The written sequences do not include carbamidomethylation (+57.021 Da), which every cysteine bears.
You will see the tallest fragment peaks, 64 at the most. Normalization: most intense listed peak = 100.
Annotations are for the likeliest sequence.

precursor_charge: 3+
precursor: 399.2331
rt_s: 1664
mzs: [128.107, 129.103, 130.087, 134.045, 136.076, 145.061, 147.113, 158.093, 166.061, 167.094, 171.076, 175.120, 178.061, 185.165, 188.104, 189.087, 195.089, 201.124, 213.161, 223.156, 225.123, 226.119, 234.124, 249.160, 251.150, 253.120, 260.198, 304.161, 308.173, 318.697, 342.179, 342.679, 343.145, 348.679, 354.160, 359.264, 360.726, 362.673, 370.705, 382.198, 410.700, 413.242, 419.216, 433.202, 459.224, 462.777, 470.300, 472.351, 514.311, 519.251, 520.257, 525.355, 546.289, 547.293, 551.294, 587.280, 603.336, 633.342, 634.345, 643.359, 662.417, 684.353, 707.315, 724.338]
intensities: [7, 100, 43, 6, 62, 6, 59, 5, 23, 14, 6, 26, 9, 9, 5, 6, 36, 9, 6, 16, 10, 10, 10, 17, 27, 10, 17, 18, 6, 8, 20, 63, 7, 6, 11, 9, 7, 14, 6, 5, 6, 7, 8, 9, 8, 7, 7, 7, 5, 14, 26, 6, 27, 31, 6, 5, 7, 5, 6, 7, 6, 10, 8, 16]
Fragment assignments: 147.113: y1 | 260.198: y2 | 359.264: y3 | 472.351: y4 | 459.224: b4 | 587.280: b5 | 724.338: b6 | 362.673: b6 2+ | 419.216: b7 2+ | 129.103: y1-H2O | 130.087: y1-NH3 | 360.726: y6-NH3 2+ | 226.119: b2-NH3 | 707.315: b6-NH3 | 354.160: b6-NH3 2+ | 410.700: b7-NH3 2+
Candidate: KNTDQHIVIK (confidence 99%)
Molecular formula: C52H90N16O16
Monoisotopic mass: 1194.6721 Da
Precursor mass error: +4.5 ppm
Explained intensity: 33%
Source protein: MD-2-related lipid-recognition protein 1 (732993, Q1HPS1)
Position in protein: 50-59
Neutral mass: 1194.677 Da

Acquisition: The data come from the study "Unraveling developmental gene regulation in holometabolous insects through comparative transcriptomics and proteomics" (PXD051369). Sample origin: Bombyx mori. Experimental condition: material: whole animal; time: pupa, day 3 post-pupation; stage: pupa. Proteins were proteolysed with trypsin. The instrument was Orbitrap Exploris 480, and the fragmentation method was HCD.